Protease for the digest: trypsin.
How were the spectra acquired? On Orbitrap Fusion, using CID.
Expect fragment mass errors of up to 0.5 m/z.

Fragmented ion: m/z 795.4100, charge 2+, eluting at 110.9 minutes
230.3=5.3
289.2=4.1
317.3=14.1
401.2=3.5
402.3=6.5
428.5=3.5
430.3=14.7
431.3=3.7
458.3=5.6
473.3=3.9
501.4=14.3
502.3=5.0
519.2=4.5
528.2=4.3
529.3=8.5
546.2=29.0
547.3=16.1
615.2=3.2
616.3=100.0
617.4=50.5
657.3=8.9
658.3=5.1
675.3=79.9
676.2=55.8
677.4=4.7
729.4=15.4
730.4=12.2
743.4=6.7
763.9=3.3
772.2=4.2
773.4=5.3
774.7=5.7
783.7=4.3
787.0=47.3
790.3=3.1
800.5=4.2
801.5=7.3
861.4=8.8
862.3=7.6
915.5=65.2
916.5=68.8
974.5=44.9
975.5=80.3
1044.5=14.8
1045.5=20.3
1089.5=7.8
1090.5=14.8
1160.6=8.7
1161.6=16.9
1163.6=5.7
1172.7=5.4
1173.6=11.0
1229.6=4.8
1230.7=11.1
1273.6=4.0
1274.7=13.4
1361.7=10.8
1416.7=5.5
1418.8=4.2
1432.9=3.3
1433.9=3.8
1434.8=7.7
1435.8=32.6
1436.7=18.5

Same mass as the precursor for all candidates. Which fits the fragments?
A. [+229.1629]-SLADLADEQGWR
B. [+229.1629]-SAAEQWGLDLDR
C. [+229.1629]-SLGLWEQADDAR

The peptide is [+229.1629]-SLADLADEQGWR (A). Looking at matched b and y ions, we get 18 for A, 3 for B and 10 for C.

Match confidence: 99%
Peak assignments: a1+ 289.2 | b1+ 317.3 | y3-NH3+ 401.2 | a2+ 402.3 | b2+ 430.3 | a3+ 473.3 | b3+ 501.4 | b3+ isotope 502.3 | y4-H2O+ 528.2 | y4-NH3+ 529.3 | y4+ 546.2 | b4+ 616.3 | b4+ isotope 617.4 | y5-H2O+ 657.3 | y5+ 675.3 | b5+ 729.4 | y6-NH3+ 773.4 | y6+ 790.3 | b6+ 800.5 | y7+ 861.4 | b7+ 915.5 | y8+ 974.5 | b8+ 1044.5 | y9+ 1089.5 | y10+ 1160.6 | b9+ 1172.7 | b10+ 1229.6 | y11+ 1273.6